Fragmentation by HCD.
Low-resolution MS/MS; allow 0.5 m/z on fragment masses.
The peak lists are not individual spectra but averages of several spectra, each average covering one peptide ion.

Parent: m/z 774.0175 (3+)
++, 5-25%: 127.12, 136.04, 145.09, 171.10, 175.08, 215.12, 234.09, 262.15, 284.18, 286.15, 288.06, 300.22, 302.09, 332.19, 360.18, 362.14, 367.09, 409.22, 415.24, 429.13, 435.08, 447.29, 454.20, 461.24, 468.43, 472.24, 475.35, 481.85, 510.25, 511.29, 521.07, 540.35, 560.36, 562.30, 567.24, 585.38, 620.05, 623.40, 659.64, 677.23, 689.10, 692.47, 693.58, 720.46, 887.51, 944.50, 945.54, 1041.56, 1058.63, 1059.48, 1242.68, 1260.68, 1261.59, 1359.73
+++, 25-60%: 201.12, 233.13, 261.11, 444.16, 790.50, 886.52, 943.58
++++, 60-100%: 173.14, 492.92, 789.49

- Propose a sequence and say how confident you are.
  1. SIVDSTPYVSDDGPPS(+79.97)LTFSR - 99%

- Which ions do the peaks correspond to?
  173.14 (a2), 789.49 (y7-H3PO4), 492.92 (y8++), 201.12 (b2), 444.16 (y7++), 790.50 (y7-H3PO4 13C), 943.58 (y9-H3PO4), 886.52 (y8-H3PO4), 262.15 (y2), 510.25 (y4), 409.22 (y3), 1260.68 (y12-H3PO4), 623.40 (y5), 175.08 (y1), 415.24 (b4), 136.04 (imm Y), 585.38 (b6-H2O), 300.22 (b3), 1041.56 (y9), 1359.73 (y13-H3PO4), 720.46 (y13-H2O++), 481.85 (b9++), 472.24 (y9-H3PO4++)

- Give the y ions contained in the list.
  y1, y2, y3, y4, y5, y7, y8 and y9.

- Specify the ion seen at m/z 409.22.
  Ion: y3. m/z: 409.22. Corresponds to the last 3 residues (FSR), charge 1+.